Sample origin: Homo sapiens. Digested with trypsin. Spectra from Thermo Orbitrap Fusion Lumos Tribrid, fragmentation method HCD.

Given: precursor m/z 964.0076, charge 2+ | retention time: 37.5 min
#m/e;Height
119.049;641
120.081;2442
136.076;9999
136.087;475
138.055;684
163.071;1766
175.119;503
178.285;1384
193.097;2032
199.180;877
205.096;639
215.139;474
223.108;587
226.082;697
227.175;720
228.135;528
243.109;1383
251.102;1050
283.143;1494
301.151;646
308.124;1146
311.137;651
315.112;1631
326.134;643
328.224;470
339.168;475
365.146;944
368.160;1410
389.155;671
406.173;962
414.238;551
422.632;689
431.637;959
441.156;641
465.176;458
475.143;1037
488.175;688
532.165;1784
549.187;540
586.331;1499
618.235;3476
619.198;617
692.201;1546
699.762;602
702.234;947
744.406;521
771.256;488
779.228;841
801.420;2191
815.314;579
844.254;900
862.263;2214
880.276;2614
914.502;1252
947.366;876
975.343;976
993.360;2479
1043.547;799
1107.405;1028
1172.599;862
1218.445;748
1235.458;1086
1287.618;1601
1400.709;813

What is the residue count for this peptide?
Residue count: 18.

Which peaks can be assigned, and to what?
y1 (175.12) | a2 (199.18) | b2 (227.18) | b3 (328.22) | y5 (586.33) | y7 (744.41) | y8 (801.42) | y9 (914.50) | y10 (1043.55) | y11 (1172.60) | y12 (1287.62) | y13 (1400.71)

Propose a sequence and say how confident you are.
ILTAQLDEELGGTPVQSR
Confidence in the match: 0.99
Other possibilities: n/a

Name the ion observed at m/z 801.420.
The ion y8 gives the peak at m/z 801.420; it corresponds to the last 8 residues (GGTPVQSR), charge 1+.